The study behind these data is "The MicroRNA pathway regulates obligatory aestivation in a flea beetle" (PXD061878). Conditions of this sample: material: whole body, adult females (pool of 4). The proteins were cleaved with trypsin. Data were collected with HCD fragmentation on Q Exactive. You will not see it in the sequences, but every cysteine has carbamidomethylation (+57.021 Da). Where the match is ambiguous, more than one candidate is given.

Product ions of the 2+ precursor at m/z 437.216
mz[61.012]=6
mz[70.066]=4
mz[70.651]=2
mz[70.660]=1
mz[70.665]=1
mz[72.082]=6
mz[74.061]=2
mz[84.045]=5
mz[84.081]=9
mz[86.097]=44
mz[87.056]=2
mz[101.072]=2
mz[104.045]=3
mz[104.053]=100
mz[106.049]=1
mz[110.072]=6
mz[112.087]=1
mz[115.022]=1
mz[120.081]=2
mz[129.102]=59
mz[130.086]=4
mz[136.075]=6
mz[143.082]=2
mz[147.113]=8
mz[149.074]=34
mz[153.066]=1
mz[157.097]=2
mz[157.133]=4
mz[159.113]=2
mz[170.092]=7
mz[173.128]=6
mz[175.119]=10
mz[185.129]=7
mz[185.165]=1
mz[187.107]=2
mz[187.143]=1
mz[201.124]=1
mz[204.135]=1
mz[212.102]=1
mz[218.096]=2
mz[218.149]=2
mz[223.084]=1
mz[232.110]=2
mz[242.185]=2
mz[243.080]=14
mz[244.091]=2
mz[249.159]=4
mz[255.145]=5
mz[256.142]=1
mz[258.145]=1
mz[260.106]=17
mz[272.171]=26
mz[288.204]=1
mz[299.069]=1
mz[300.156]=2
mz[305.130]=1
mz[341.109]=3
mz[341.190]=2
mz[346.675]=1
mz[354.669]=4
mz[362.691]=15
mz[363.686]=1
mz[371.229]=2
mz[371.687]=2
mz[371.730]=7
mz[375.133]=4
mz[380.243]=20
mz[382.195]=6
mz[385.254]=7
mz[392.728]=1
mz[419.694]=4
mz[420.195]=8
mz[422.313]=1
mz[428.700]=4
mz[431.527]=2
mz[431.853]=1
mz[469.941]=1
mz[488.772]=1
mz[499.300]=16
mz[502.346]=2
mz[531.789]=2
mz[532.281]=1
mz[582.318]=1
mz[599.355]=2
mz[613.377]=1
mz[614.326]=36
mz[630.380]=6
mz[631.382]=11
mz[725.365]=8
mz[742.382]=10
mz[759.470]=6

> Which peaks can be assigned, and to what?
70.066: P immonium
84.045: Q-NH3 immonium
86.097: L/I immonium
87.056: N immonium
101.072: Q immonium
104.053: M immonium
112.087: R-NH3 immonium
175.119: y1
232.110: a2
243.080: b2-NH3
244.091: int QD
255.145: y2-NH3
260.106: b2
272.171: y2
362.691: y6-H2O++
375.133: b3
385.254: y3
428.700: parent-NH3++
499.300: y4
614.326: y5
742.382: y6

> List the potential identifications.
1) MQDNLPR (0.99)

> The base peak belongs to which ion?
m/z 104.053 is due to M immonium, that is, the immonium ion of methionine.

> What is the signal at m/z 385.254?
The m/z 385.254 peak is y3, meaning the last 3 residues (LPR), charge 1+.

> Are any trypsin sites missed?
No missed sites.